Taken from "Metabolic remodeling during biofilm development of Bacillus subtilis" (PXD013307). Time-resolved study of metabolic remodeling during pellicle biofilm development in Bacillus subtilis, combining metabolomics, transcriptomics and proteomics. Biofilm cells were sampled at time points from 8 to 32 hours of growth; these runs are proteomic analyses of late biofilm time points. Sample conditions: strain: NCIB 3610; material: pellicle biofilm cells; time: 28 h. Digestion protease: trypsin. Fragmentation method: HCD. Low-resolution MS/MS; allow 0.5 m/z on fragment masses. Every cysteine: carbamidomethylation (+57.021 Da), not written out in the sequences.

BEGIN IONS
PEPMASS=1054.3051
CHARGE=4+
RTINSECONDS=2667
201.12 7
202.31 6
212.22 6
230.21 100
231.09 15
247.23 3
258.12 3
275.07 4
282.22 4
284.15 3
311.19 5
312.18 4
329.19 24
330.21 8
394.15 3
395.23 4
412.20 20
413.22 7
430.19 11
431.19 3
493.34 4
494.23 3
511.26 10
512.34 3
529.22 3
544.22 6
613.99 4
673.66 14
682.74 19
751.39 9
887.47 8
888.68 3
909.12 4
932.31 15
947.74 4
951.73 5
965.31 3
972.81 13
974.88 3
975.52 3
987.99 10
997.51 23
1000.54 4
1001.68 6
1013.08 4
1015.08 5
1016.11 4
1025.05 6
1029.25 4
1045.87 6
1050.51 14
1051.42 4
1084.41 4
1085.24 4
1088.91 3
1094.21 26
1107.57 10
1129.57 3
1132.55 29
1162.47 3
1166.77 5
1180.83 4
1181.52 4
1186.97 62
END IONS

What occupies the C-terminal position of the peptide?
That is arginine (R).

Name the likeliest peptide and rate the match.
TQVTVEYDENNKPVRIDAIVISTQHHPEITLEQIQR 98%

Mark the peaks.
544.22 = y4, 1000.54 = y8, 1129.57 = y9, 682.74 = y11^2, 1107.57 = y19^2, 230.21 = b2, 329.19 = b3, 430.19 = b4, 529.22 = b5, 311.19 = b3-18, 412.20 = b4-18, 511.26 = b5-18, 1162.47 = b10-17, 431.19 = b4 iso1